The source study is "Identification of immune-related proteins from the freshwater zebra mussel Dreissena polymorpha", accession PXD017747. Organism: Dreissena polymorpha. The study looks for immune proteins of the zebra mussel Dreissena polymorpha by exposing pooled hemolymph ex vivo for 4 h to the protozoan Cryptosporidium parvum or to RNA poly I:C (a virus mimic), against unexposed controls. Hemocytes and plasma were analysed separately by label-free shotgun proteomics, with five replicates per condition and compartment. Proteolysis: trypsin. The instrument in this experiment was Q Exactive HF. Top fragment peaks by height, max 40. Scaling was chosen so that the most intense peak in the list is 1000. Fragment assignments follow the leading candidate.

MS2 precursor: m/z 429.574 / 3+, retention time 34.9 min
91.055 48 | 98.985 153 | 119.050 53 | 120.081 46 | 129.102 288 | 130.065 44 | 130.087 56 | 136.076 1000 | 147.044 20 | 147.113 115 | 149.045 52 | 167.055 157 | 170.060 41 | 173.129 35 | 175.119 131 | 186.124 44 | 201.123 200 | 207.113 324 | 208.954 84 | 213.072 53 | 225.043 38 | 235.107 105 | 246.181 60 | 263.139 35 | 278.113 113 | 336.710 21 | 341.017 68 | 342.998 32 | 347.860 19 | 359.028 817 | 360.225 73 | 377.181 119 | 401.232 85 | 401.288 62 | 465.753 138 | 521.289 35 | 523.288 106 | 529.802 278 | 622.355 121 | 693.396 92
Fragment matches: 175.119 (y1); 401.288 (y3); 336.710 (y5(2+)); 401.232 (y6(2+)); 465.753 (y7(2+)); 529.802 (y8(2+)); 521.289 (y8-17(2+)); 201.123 (a2)
Top candidate: DLKEERDLIR [99%]
Formula: C54H95N17O19 | Explained intensity: 18% | Backbone bonds with an ion: 6 of 9 | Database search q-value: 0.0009 | From protein: Fibrinogen C-terminal domain-containing protein (DPMN_145830, A0A9D4IXW7) | Location: 37-46 | Organism: Dreissena polymorpha | Measured neutral mass: 1285.700 Da
Apparently also in the isolation window: YAVYNVK (2+, m/z 428.73): 147.113 (y1); 235.107 (b2); 246.181 (y2); 360.225 (y3); 523.288 (y4); 622.355 (y5); 693.396 (y6)